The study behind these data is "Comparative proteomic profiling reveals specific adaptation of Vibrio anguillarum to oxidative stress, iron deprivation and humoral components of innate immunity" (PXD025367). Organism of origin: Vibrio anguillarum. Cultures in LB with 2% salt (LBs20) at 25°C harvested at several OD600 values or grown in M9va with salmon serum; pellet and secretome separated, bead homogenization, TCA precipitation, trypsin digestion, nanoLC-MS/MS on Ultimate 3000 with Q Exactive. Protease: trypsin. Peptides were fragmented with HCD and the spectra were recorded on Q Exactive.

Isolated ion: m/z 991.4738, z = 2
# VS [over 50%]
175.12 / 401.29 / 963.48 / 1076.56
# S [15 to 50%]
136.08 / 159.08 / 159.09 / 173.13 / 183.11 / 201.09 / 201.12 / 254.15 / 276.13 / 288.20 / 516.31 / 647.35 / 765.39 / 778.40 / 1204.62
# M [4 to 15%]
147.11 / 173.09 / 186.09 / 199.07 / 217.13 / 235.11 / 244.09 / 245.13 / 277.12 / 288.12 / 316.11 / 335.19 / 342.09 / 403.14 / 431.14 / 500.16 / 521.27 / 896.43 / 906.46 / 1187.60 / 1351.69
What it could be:
#1 LSAEDDFQLGQMMDILR, probability 99%
Modifications: none | Chemical formula: C84H136N22O29S2 | Monoisotopic mass: 1980.9285 Da | Cleavages seen: 12 of 16 | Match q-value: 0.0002 | Residues whose order the peaks leave open: L1-S2, A3-D6
Assigned peaks: {"159.08": "internal SA", "173.09": "internal AE-CO", "173.13": "a2", "175.12": "y1", "183.11": "b2-H2O", "186.09": "internal GQ", "201.09": "internal AE", "201.12": "b2", "254.15": "b3-H2O", "276.13": "internal FQ", "288.12": "internal SAE", "288.20": "y2", "316.11": "internal AED", "401.29": "y3", "403.14": "internal SAED", "431.14": "internal AEDD", "516.31": "y4", "647.35": "y5", "778.40": "y6", "906.46": "y7", "963.48": "y8", "1076.56": "y9", "1187.60": "y10-NH3", "1204.62": "y10", "1351.69": "y11"}